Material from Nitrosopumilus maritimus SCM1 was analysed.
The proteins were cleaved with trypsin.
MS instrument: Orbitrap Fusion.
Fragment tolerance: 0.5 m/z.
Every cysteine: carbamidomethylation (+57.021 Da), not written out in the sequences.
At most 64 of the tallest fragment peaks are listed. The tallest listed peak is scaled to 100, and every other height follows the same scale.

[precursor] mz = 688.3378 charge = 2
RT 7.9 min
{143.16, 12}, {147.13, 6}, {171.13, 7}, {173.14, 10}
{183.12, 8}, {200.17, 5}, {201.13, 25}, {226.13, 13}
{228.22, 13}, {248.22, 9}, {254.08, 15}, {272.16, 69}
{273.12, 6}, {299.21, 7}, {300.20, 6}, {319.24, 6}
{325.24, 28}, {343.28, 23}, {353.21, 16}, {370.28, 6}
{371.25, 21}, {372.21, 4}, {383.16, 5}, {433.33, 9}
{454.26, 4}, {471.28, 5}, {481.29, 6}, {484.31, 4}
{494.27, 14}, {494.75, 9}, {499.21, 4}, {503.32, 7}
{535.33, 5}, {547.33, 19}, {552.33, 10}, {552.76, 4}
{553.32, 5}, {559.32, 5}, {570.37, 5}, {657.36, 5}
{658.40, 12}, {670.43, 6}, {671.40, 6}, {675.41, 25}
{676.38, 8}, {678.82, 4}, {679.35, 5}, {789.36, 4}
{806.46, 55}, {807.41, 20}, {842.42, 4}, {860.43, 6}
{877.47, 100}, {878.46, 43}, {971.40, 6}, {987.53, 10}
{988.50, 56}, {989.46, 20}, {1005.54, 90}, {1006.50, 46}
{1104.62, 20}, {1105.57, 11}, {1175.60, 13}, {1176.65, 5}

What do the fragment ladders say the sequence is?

Precursor: m/z 688.3378; charge: 2+; neutral mass: 1374.661 Da.

y fragments, read from the C-terminus, starting with one water and one proton (19.018):
y1 147.13: +128.11 = K/Q
y2 248.22: +101.09 = T
y3 319.24: +71.02 = A
y4 433.33: +114.09 = N
y5 547.33: +114.00 = N
y6 675.41: +128.08 = K/Q
y7 806.46: +131.05 = M
y8 877.47: +71.01 = A
y9 1005.54: +128.07 = K/Q
y10 1104.62: +99.08 = V
y11 1175.60: +70.98 = A
End of the y ladder to MH+: 200.07 = a gap that fits A + E, or L/I + S, or T + V (order open)

b ladder, read from the N-terminal end, beginning with a proton (1.007):
b2 201.13: +200.12 = a gap that fits A + E, or L/I + S, or T + V (order open)
b3 272.16: +71.03 = A
b4 371.25: +99.09 = V
b5 499.21: +127.96 = K/Q
b6 570.37: +71.16 = A

That gives (200.12 Da)AV(K/Q)AM(K/Q)NNAT(K/Q); these steps do not settle the rest.

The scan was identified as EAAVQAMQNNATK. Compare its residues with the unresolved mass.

The gap of 200.12 is EA, calculated 200.080.
The peptide's calculated mass is 1374.656 Da.

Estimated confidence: 99%
Fragment assignments: y1 147.13; a2 173.14; b2-H2O 183.12; b2 201.13; y2 248.22; b3-H2O 254.08; b3 272.16; y3 319.24; a4 343.28; b4-H2O 353.21; b4 371.25; b4 iso1 372.21; y4 433.33; a5 471.28; b5-H2O 481.29; y9-H2O^2 494.27; b5 499.21; y9^2 503.32; y5 547.33; b6-H2O 552.33; y10^2 552.76; b6 570.37; y6-H2O 657.36; y6-NH3 658.40; y6 675.41; y6 iso1 676.38; p-H2O^2 679.35; y7-NH3 789.36; y7 806.46; y7 iso1 807.41; y8-NH3 860.43; y8 877.47; y8 iso1 878.46; y9-H2O 987.53; y9-NH3 988.50; y9-NH3 iso1 989.46; y9 1005.54; y9 iso1 1006.50; y10 1104.62; y10 iso1 1105.57; y11 1175.60; y11 iso1 1176.65